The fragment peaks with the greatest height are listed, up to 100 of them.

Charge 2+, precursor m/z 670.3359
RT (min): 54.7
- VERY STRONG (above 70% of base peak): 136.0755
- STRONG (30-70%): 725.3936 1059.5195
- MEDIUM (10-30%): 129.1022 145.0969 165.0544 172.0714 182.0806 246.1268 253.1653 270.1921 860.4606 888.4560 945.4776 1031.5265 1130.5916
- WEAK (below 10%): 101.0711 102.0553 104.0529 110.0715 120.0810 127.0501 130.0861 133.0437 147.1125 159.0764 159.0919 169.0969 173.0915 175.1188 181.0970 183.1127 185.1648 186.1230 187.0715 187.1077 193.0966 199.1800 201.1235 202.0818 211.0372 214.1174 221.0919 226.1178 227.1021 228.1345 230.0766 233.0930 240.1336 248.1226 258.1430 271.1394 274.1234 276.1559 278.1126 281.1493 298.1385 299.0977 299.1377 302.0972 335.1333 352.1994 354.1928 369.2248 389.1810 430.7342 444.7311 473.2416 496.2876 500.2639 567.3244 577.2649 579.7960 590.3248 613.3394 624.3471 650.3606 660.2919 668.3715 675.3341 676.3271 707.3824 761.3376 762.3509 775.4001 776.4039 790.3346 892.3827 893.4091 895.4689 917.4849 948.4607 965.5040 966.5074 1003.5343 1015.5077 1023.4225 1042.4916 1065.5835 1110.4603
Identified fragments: y(1)+ +Y = 182.0806 | y(2)+ +V = 281.1493 | b(2)+ +IR = 270.1921 | b(4)+ +PE = 496.2876 | b(5)+ +A = 567.3244 | b(6)+ +T = 668.3715 | b(7)+ +G = 725.3936 | b(8)+ +Y = 888.4560 | b(8)++ = 444.7311 | b(9)+ +G = 945.4776 | b(9)++ = 473.2416 | b(10)+ +N = 1059.5195 | b(11)++ +V = 579.7960 | b(2)-NH3+ = 253.1653 | b(6)-H2O+ = 650.3606 | b(7)-H2O+ = 707.3824 | b(7)-H2O++ = 354.1928 | b(10)-NH3+ = 1042.4916 | a(8)+ = 860.4606 | a(9)+ = 917.4849 | a(10)+ = 1031.5265 | internal AT-CO = 145.0969 | internal TG = 159.0764 | internal GN = 172.0714 | internal AT = 173.0915 | internal NV-CO = 186.1230 | internal GY-CO = 193.0966 | internal NV = 214.1174 | internal GY = 221.0919 | internal PE = 227.1021 | internal GNV = 271.1394 | internal GYG = 278.1126 | internal PEA = 298.1385 | internal YGN = 335.1333 | Imm-E = 102.0553 | Imm-Y = 136.0755
ID: IRPEATGYGNVY
Confidence in the match: near certain, 99%
Mods: none | Theoretical neutral mass: 1338.6568 Da | Precursor error: +0.3 ppm | Explained intensity: 61% | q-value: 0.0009

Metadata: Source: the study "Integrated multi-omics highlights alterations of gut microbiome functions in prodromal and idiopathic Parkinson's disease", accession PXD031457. Experimental condition: organism: human gut metagenome; material: feces. Proteolytic enzyme: trypsin. Data acquired on Q Exactive HF.